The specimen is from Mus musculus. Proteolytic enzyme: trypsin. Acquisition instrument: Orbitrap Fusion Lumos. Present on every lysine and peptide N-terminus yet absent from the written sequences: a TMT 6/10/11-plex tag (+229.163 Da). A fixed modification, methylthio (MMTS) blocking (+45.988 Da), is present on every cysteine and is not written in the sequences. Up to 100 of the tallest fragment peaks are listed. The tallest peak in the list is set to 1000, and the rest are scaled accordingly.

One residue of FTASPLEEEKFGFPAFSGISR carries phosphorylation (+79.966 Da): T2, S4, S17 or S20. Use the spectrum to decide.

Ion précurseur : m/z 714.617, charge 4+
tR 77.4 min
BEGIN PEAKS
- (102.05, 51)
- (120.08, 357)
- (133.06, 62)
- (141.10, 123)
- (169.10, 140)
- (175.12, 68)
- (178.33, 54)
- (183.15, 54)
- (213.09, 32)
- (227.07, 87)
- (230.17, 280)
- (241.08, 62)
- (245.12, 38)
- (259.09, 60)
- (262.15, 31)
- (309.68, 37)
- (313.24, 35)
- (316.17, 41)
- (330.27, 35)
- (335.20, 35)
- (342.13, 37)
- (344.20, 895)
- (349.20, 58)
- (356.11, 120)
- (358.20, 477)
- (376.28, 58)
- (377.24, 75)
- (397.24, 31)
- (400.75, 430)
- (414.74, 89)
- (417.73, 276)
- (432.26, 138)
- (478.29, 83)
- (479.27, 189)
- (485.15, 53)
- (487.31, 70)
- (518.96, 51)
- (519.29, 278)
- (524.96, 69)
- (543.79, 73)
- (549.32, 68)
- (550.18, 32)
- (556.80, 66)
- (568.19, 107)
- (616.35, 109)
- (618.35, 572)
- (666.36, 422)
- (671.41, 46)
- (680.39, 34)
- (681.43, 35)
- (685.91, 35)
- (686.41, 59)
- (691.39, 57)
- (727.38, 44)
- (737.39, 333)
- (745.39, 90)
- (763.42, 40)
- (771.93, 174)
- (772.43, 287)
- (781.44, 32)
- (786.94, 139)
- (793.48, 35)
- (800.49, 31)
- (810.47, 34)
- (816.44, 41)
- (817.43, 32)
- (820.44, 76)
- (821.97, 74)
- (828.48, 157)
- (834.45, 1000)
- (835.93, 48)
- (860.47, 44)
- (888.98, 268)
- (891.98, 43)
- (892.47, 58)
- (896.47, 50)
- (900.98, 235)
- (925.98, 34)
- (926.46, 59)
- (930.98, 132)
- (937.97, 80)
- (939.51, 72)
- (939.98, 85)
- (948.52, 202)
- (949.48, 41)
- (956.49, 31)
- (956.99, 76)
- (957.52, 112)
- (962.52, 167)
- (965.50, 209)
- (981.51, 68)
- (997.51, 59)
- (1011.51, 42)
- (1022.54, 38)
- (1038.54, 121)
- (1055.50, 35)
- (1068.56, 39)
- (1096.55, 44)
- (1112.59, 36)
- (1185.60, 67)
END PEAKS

The evidence from b_2+ at 478.29 and b_3+ at 549.32 fits S4 and not T2. The ion evidence from y_6+ at 666.36, y_7+ at 737.39 and y_8+ at 834.45 matches a modified S4 and not a modification on S17. Judged by y_6+ at 666.36, y_7+ at 737.39 and y_8+ at 834.45, the fit is to S4 and not to S20. With the modification at S4, the peptide reads FTAS(ph)PLEEEKFGFPAFSGISR.

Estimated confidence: 0.99
Annotated peaks: {"imm. E": 102.05, "imm. F": 120.08, "PA-CO internal": 141.10, "PA internal": 169.10, "y_1+": 175.12, "whole tag": 230.17, "EE-H2O internal": 241.08, "y_2-NH3+": 245.12, "EE internal": 259.09, "y_2+": 262.15, "FPA internal": 316.17, "b_1+": 377.24, "y_8++": 417.73, "y_4+": 432.26, "b_2+": 478.29, "EK internal": 487.31, "y_5+": 519.29, "b_3+": 549.32, "EEK internal": 616.35, "b_4-H3PO4+": 618.35, "y_6+": 666.36, "EKFG internal": 691.39, "y_7+": 737.39, "EEEK internal": 745.39, "y_12-NH3++": 763.42, "y_12++": 771.93, "y_12++ M+1": 772.43, "b_10-H3PO4++": 786.94, "y_8-H2O+": 816.44, "y_8-NH3+": 817.43, "b_6-H3PO4+": 828.48, "y_8+": 834.45, "b_10++": 835.93, "b_11-H3PO4++": 860.47, "b_12-H3PO4++": 888.98, "y_14-H2O++": 891.98, "y_14-NH3++": 892.47, "y_14++": 900.98, "b_6+": 926.46, "b_12++": 937.97, "y_15-H2O++": 956.49, "y_15-NH3++": 956.99, "b_7-H3PO4+": 957.52, "b_13-H3PO4++": 962.52, "y_15++": 965.50, "y_9+": 981.51, "b_13++": 1011.51, "y_10+": 1038.54, "b_7+": 1055.50, "y_11+": 1185.60}